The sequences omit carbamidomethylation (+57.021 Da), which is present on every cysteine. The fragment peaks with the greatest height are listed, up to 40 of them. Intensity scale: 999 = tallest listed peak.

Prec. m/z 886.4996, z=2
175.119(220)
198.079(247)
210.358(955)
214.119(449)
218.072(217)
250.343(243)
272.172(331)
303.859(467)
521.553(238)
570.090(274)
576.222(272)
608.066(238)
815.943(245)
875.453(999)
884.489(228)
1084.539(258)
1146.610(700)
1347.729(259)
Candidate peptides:
* AAAVLTVGTLPAGVTSTSR | 60%
* something else | 40%
Precursor neutral mass: 1770.985 Da
Marked peaks: 175.12 [y1], 214.12 [b3], 875.45 [y9], 1146.61 [y12]

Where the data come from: Derived from Candidatus Nitrosocaldus cavascurensis. The sample: material: cell membrane fraction; medium: freshwater medium with 1 mM ammonium chloride and 1 mM pyruvate; setting: bioreactor batch culture at 68 °C, pH 7.0; extract: n-dodecyl-beta-D-maltoside solubilized membrane proteins, blue-native PAGE gel bands. Proteins were cut into peptides with trypsin. MS used: Q Exactive HF. Peaks come from MaxQuant's processed lists, in which most multiply charged fragments are given as 1+.